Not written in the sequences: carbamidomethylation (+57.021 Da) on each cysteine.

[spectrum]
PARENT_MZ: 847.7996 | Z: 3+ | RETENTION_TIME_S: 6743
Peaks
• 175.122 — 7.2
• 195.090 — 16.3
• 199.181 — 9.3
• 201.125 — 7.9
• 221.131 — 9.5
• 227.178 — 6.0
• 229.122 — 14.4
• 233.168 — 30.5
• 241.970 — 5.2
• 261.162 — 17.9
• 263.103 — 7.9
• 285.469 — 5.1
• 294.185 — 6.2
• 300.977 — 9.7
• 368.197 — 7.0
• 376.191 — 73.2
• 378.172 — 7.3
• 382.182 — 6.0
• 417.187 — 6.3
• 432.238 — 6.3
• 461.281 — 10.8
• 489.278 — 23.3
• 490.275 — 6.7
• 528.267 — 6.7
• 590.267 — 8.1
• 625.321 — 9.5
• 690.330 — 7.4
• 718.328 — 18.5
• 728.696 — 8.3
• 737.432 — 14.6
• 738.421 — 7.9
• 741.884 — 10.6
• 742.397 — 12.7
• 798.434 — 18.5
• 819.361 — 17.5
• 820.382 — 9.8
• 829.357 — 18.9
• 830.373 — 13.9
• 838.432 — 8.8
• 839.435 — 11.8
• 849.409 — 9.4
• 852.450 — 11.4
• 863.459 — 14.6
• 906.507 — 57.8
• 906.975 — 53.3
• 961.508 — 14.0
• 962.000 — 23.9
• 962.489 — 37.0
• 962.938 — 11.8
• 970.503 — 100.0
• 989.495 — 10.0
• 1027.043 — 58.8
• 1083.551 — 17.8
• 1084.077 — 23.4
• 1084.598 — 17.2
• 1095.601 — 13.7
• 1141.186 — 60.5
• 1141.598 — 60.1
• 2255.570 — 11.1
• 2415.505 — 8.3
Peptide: LFDLIQSELYVRPDDVHVNIR
Estimated confidence: 90%
Mods: none | Chemical formula: C115H181N31O34 | Calculated monoisotopic mass: 2540.3387 Da | Precursor mass error: +15.0 ppm | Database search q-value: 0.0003
Ion assignments:
175.122,y1
737.432,y6
741.884,y12++
798.434,y13++
970.503,y16++
1027.043,y17++
261.162,b2
376.191,b3
489.278,b4
961.508,y16-H2O++
962.000,y16-NH3++
233.168,a2

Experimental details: This sample is of Homo sapiens origin. Sample conditions: strain: HK-2; material: cells. Proteins were cut into peptides with trypsin. Which instrument and fragmentation? Q Exactive and HCD.